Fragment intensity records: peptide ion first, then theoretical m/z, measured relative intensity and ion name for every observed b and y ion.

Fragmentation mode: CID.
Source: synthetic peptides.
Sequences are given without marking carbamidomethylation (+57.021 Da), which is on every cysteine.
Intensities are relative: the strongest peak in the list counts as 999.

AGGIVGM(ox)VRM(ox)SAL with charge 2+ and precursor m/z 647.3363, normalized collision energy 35
> 186.087/4 <b3>
> 203.139/10 <y2>
> 290.171/9 <y3>
> 299.171/135 <b4>
> 398.240/179 <b5>
> 420.209/5 <y7 2+>
> 429.237/3 <b9 2+>
> 437.206/49 <y4>
> 448.720/5 <y8 2+>
> 455.261/26 <b6>
> 498.254/128 <y9 2+>
> 502.754/52 <b10 2+>
> 546.270/173 <b11 2+>
> 554.796/49 <y10 2+>
> 581.789/999 <b12 2+>
> 583.307/85 <y11 2+>
> 593.308/308 <y5>
> 602.297/75 <b7>
> 611.818/26 <y12 2+>
> 692.376/148 <y6>
> 701.365/177 <b8>
> 839.411/100 <y7>
> 857.466/99 <b9>
> 896.433/859 <y8>
> 995.501/471 <y9>
> 1004.502/44 <b10>
> 1091.534/32 <b11>
> 1108.585/1 <y10>
> 1162.571/13 <b12>
> 1165.607/1 <y11>
> 1222.628/1 <y12>

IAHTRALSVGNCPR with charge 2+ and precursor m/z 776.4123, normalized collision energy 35
> 272.172/181 <y2>
> 322.187/198 <b3>
> 382.232/30 <b7 2+>
> 395.187/21 <y7 2+>
> 423.235/64 <b4>
> 432.202/140 <y3>
> 475.283/34 <b9 2+>
> 487.248/23 <y9 2+>
> 546.245/112 <y4>
> 565.298/90 <y10 2+>
> 579.336/285 <b5>
> 603.267/521 <y5>
> 615.822/345 <y11 2+>
> 640.830/78 <b12 2+>
> 650.373/162 <b6>
> 684.352/223 <y12 2+>
> 689.356/63 <b13 2+>
> 702.335/553 <y6>
> 719.870/156 <y13 2+>
> 763.457/369 <b7>
> 789.367/697 <y7>
> 850.489/120 <b8>
> 902.451/589 <y8>
> 949.558/432 <b9>
> 973.488/999 <y9>
> 1006.579/113 <b10>
> 1120.622/348 <b11>
> 1129.589/12 <y10>
> 1230.637/12 <y11>
> 1280.653/227 <b12>
> 1367.696/5 <y12>
> 1377.706/155 <b13>

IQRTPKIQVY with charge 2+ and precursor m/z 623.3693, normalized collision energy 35
> 182.081/41 <y1>
> 242.150/123 <b2>
> 281.150/33 <y2>
> 362.727/20 <b6 2+>
> 374.224/5 <y6 2+>
> 398.251/115 <b3>
> 409.208/69 <y3>
> 419.269/68 <b7 2+>
> 483.298/162 <b8 2+>
> 499.299/217 <b4>
> 502.798/34 <y8 2+>
> 522.292/26 <y4>
> 532.832/999 <b9 2+>
> 596.352/41 <b5>
> 650.387/15 <y5>
> 724.446/253 <b6>
> 747.440/90 <y6>
> 837.531/332 <b7>
> 848.488/32 <y7>
> 965.589/70 <b8>
> 1004.589/42 <y8>
> 1064.657/21 <b9>
> 1132.647/5 <y9>

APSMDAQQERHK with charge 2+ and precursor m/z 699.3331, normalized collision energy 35
> 256.129/45 <b3>
> 284.172/36 <y2>
> 387.170/59 <b4>
> 413.220/10 <y6 2+>
> 440.273/354 <y3>
> 448.738/76 <y7 2+>
> 502.197/557 <b5>
> 506.252/51 <y8 2+>
> 557.751/28 <b10 2+>
> 569.315/265 <y4>
> 571.772/222 <y9 2+>
> 615.288/505 <y10 2+>
> 626.280/974 <b11 2+>
> 663.815/702 <y11 2+>
> 825.433/169 <y6>
> 829.351/64 <b8>
> 896.470/999 <y7>
> 958.393/258 <b9>
> 1011.497/224 <y8>
> 1114.495/439 <b10>
> 1142.537/104 <y9>
> 1229.569/167 <y10>
> 1251.553/265 <b11>
> 1326.622/8 <y11>

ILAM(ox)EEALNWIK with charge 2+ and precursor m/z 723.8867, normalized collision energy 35
> 227.175/159 <b2>
> 260.197/102 <y2>
> 298.213/123 <b3>
> 437.245/8 <y7 2+>
> 445.248/144 <b4>
> 446.276/348 <y3>
> 560.319/862 <y4>
> 574.291/145 <b5>
> 575.284/286 <y9 2+>
> 610.803/926 <y10 2+>
> 667.345/369 <y11 2+>
> 673.403/387 <y5>
> 703.333/201 <b6>
> 744.440/427 <y6>
> 774.370/348 <b7>
> 873.483/552 <y7>
> 887.454/438 <b8>
> 1001.497/217 <b9>
> 1002.525/879 <y8>
> 1149.561/441 <y9>
> 1187.577/271 <b10>
> 1220.598/999 <y10>
> 1300.661/317 <b11>
> 1333.682/35 <y11>

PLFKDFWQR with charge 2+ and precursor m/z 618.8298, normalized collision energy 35
> 175.119/17 <y1>
> 211.144/223 <b2>
> 301.171/2 <b5 2+>
> 303.178/43 <y2>
> 358.213/216 <b3>
> 376.180/9 <y5 2+>
> 440.227/44 <y6 2+>
> 486.307/139 <b4>
> 489.257/127 <y3>
> 513.761/775 <y7 2+>
> 531.774/13 <b8 2+>
> 570.303/391 <y8 2+>
> 601.334/513 <b5>
> 636.325/569 <y4>
> 748.403/57 <b6>
> 751.352/999 <y5>
> 879.447/507 <y6>
> 934.482/55 <b7>
> 1026.516/737 <y7>
> 1062.541/96 <b8>
> 1139.600/45 <y8>

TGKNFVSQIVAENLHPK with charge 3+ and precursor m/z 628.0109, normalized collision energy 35
> 201.111/24 <b4 2+>
> 244.166/190 <y2>
> 287.171/56 <b3>
> 324.179/17 <b6 2+>
> 369.201/42 <y6 2+>
> 381.224/108 <y3>
> 401.214/52 <b4>
> 404.719/85 <y7 2+>
> 431.725/148 <b8 2+>
> 454.253/999 <y8 2+>
> 488.267/246 <b9 2+>
> 494.309/135 <y4>
> 510.795/93 <y9 2+>
> 548.283/124 <b5>
> 573.319/99 <b11 2+>
> 618.341/388 <y11 2+>
> 637.841/39 <b12 2+>
> 647.351/212 <b6>
> 667.875/117 <y12 2+>
> 734.383/186 <b7>
> 737.394/409 <y6>
> 741.409/179 <y13 2+>
> 751.404/154 <b14 2+>
> 798.431/470 <y14 2+>
> 808.431/826 <y7>
> 819.934/763 <b15 2+>
> 862.442/395 <b8>
> 862.478/395 <y15 2+>
> 868.460/132 <b16 2+>
> 907.500/891 <y8>
> 975.526/165 <b9>
> 1020.584/82 <y9>
> 1074.594/53 <b10>
> 1145.631/5 <b11>
> 1235.674/7 <y11>
> 1274.674/6 <b12>
> 1501.801/7 <b14>

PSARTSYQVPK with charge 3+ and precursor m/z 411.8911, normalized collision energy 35
> 147.113/23 <y1>
> 172.121/1 <y3 2+>
> 185.092/17 <b2>
> 206.619/6 <b4 2+>
> 244.166/127 <y2>
> 256.129/2 <b3>
> 257.143/5 <b5 2+>
> 300.659/7 <b6 2+>
> 317.682/9 <y5 2+>
> 343.234/24 <y3>
> 361.198/2 <y6 2+>
> 382.190/12 <b7 2+>
> 411.721/4 <y7 2+>
> 412.230/4 <b4>
> 446.220/173 <b8 2+>
> 471.293/15 <y4>
> 489.772/7 <y8 2+>
> 495.754/112 <b9 2+>
> 513.278/5 <b5>
> 525.291/189 <y9 2+>
> 544.280/29 <b10 2+>
> 568.807/999 <y10 2+>
> 600.310/11 <b6>
> 634.356/11 <y5>
> 721.388/4 <y6>
> 763.373/13 <b7>
> 822.436/3 <y7>
> 891.432/37 <b8>
> 990.500/11 <b9>

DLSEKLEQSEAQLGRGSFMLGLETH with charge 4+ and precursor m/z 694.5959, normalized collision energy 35
> 229.118/32 <b2>
> 250.129/2 <y4 2+>
> 257.124/32 <y2>
> 278.640/5 <y5 2+>
> 287.148/3 <b5 2+>
> 316.150/10 <b3>
> 335.182/43 <y6 2+>
> 386.167/64 <y3>
> 400.702/24 <y7 2+>
> 408.211/5 <b7 2+>
> 416.545/14 <y11 3+>
> 445.193/9 <b4>
> 472.240/31 <b8 2+>
> 473.247/10 <y13 3+>
> 474.236/24 <y8 2+>
> 499.251/155 <y4>
> 515.756/29 <b9 2+>
> 515.933/29 <y14 3+>
> 539.612/50 <y15 3+>
> 546.263/8 <y10 2+>
> 556.273/977 <y5>
> 562.288/14 <b15 3+>
> 573.288/34 <b5>
> 580.278/95 <b10 2+>
> 581.295/79 <b16 3+>
> 582.626/27 <y16 3+>
> 610.306/39 <b17 3+>
> 615.796/112 <b11 2+>
> 624.314/73 <y11 2+>
> 652.824/477 <y12 2+>
> 659.329/149 <b18 3+>
> 669.357/338 <y6>
> 679.825/158 <b12 2+>
> 686.372/105 <b6>
> 697.337/5 <y19 3+>
> 703.009/234 <b19 3+>
> 709.366/104 <y13 2+>
> 735.032/162 <y20 3+>
> 736.367/289 <b13 2+>
> 740.704/639 <b20 3+>
> 759.711/418 <b21 3+>
> 764.878/430 <b14 2+>
> 773.396/165 <y14 2+>
> 777.730/32 <y21 3+>
> 797.406/235 <b22 3+>
> 800.397/118 <y7>
> 808.914/215 <y15 2+>
> 815.415/50 <b7>
> 842.929/56 <b15 2+>
> 849.755/703 <y23 3+>
> 871.439/97 <b16 2+>
> 873.436/47 <y16 2+>
> 914.955/122 <b17 2+>
> 916.952/55 <y17 2+>
> 943.473/39 <b8>
> 947.466/52 <y8>
> 980.981/32 <y18 2+>
> 988.490/878 <b18 2+>
> 1030.505/10 <b9>
> 1034.498/1 <y9>
> 1045.502/74 <y19 2+>
> 1054.010/999 <b19 2+>
> 1091.519/7 <y10>
> 1110.552/41 <b20 2+>
> 1139.063/120 <b21 2+>
> 1159.548/13 <b10>
> 1166.092/1 <y21 2+>
> 1230.585/10 <b11>
> 1230.613/10 <y22 2+>
> 1260.126/1 <b23 2+>
> 1274.129/3 <y23 2+>
> 1304.642/1 <y12>
> 1330.671/2 <y24 2+>
> 1358.643/3 <b12>
> 1528.749/1 <b14>

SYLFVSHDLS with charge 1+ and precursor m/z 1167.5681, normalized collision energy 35
> 334.161/2 <y3>
> 364.187/10 <b3>
> 471.220/82 <y4>
> 511.255/20 <b4>
> 558.252/152 <y5>
> 610.324/28 <b5>
> 657.320/51 <y6>
> 697.356/17 <b6>
> 804.389/82 <y7>
> 834.414/100 <b7>
> 917.473/70 <y8>
> 949.441/693 <b8>
> 1062.526/999 <b9>
> 1080.536/16 <y9>

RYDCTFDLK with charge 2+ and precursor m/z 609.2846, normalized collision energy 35
> 260.197/255 <y2>
> 298.118/2 <b4 2+>
> 312.174/4 <y5 2+>
> 320.172/18 <b2>
> 348.642/4 <b5 2+>
> 375.224/54 <y3>
> 392.189/3 <y6 2+>
> 422.176/7 <b6 2+>
> 435.199/212 <b3>
> 479.690/22 <b7 2+>
> 522.292/32 <y4>
> 536.232/18 <b8 2+>
> 595.229/44 <b4>
> 623.340/13 <y5>
> 696.277/92 <b5>
> 783.371/149 <y6>
> 843.345/103 <b6>
> 898.398/21 <y7>
> 958.372/999 <b7>
> 1061.461/22 <y8>
> 1071.456/373 <b8>